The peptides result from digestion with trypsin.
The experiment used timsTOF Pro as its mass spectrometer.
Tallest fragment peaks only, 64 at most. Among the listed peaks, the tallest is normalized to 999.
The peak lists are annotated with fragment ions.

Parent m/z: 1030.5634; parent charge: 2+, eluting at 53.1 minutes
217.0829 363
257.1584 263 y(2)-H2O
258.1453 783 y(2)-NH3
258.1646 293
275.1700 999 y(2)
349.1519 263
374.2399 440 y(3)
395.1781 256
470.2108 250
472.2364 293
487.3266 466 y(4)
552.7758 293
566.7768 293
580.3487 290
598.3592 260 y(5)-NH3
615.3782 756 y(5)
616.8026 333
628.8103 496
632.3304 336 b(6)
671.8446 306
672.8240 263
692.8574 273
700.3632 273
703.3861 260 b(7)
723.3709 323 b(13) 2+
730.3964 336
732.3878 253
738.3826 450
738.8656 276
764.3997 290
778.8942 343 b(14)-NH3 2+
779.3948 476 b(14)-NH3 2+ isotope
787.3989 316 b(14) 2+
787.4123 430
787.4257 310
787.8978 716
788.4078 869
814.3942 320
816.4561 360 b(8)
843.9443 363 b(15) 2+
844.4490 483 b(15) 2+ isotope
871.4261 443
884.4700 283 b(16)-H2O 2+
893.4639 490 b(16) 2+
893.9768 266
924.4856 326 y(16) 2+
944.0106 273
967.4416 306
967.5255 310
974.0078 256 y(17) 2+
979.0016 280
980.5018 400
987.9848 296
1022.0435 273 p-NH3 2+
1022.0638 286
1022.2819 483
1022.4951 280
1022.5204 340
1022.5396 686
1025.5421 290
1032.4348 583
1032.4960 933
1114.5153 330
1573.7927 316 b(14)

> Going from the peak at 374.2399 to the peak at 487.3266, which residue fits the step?
The two peaks differ by 113.0867; this matches leucine or isoleucine (L/I), residue mass 113.0841.

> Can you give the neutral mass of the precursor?
2059.112 Da; that is (m/z − 1.00728) times 2.

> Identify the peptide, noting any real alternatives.
IVSGFQALRDEQTQLVQK
Est. probability: 0.99

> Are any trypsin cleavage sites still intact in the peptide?
Missed cleavages: 1; C-terminal to R9.

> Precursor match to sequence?
The calculated m/z equals 1030.5604; accordingly, the error equals +2.9 ppm.

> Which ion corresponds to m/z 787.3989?
The ion observed at m/z 787.3989 is b(14) 2+. It represents the first 14 residues (IVSGFQALRDEQTQ), charge 2+.